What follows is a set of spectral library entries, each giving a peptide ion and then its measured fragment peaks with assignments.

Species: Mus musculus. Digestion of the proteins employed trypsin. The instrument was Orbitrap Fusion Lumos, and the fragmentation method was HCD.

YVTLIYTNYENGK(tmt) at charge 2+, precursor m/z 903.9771
136.08 71 immonium Y
175.12 12
178.20 71
178.21 12
187.14 20 internal TL-CO
199.18 8
201.12 12 internal VT
215.14 30 internal TL
230.17 65 tag ion
235.14 76 a2
249.16 9 internal IY-CO
250.12 8
255.21 36
263.14 61 b2
277.15 12 internal IY
296.20 19
303.21 10
320.16 14
328.22 22 internal TLI
346.18 100 b3-H2O
364.19 59 b3
376.28 41 y1
431.27 13
433.30 38 y2
449.28 10 a4
459.26 28 b4-H2O
477.27 11 b4
530.31 12 y3-NH3
547.34 62 y3
676.38 46 y4
839.45 41 y5
936.46 14 y6-NH3
953.49 42 y6
1037.51 12 y7-NH3
1054.54 57 y7
1089.57 12
1200.57 19 y8-NH3
1217.60 76 y8
1330.68 24 y9
1347.64 9
Confidence: 99%